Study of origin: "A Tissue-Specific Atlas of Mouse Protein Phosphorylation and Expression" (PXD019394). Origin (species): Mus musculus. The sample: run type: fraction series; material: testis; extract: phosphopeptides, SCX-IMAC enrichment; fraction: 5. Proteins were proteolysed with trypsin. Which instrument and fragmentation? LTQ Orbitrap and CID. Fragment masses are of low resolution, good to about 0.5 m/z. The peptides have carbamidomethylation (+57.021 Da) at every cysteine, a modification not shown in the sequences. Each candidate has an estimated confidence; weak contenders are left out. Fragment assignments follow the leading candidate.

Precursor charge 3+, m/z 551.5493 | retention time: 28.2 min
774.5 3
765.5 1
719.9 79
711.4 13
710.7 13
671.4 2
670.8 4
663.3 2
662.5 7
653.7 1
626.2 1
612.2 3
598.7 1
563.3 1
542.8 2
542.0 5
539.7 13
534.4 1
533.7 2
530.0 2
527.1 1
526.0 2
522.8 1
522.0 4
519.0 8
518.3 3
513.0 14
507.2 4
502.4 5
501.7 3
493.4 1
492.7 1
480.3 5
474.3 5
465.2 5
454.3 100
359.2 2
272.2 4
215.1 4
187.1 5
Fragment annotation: 465.2 is y7(2+), 522.0 is y8(2+) +I, 612.2 is y9(2+) +T[+79.9663], 719.9 is y11(2+) +NT, 215.1 is b2 +DV, 671.4 is y6-H3PO4, 513.0 is y8-H2O(2+), 670.8 is y11-H3PO4(2+), 710.7 is y11-H2O(2+), 187.1 is a2, 519.0 is parent-H3PO4(3+)
Matches:
1) DVNTT[+79.9663]ICDKS[+79.9663]PSR	90%
2) DVNT[+79.9663]TICDKS[+79.9663]PSR	5%
Too few site-determining ions to place the modification firmly.
Modifications: phosphorylation on T5 and phosphorylation on S10
Formula: C59H103N19O30P2S
Monoisotopic mass: 1651.6314 Da
Share of listed intensity explained: 42%
Backbone bonds with an ion: 4 of 12
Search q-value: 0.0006
Protein's organism: Mus musculus
Order taken from the database: D1-V2, N3-T4, C7-R13